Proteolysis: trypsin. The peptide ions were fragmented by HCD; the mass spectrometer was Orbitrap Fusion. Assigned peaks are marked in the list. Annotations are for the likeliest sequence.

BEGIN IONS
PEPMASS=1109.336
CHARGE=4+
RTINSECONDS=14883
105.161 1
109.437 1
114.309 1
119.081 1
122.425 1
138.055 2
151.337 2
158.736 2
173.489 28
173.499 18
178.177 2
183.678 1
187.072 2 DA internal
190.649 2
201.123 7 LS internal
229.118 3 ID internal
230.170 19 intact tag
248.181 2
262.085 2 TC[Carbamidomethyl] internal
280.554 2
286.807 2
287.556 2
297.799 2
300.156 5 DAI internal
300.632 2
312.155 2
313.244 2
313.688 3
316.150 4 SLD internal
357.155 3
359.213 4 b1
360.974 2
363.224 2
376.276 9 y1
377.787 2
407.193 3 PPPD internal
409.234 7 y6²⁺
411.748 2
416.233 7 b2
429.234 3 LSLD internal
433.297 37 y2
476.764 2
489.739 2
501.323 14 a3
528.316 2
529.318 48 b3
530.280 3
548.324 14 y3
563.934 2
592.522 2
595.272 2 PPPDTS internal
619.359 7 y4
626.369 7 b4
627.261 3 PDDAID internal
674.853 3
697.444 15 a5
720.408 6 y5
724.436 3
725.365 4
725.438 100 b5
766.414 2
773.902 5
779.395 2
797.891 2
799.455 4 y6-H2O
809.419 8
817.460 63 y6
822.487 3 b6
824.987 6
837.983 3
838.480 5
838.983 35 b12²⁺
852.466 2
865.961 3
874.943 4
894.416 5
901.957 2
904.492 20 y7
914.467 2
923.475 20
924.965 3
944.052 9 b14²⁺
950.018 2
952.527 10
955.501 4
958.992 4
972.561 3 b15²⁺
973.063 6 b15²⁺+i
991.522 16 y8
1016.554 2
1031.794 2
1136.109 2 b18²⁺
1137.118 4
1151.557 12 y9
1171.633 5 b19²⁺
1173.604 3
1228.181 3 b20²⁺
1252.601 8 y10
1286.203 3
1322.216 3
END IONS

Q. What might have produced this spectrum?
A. [TMT6plex]-EGIPVPPPDTSK[TMT6plex]PLGPDDAIDALSLDLTC[Carbamidomethyl]SSPTADGK[TMT6plex]
Probability: 0.99
Alternatives: none

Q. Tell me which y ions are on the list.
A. y1, y2, y3, y4, y5, y6, y7, y8, y9 and y10.

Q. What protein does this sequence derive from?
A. Calpastatin (CAST, P12675), residues 214 to 250 (other genes whose proteins hold it: 23).

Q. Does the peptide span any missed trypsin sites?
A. It has none.

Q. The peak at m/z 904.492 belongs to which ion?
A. m/z 904.492 represents y7, namely the last 7 residues (SPTADGK), charge 1+.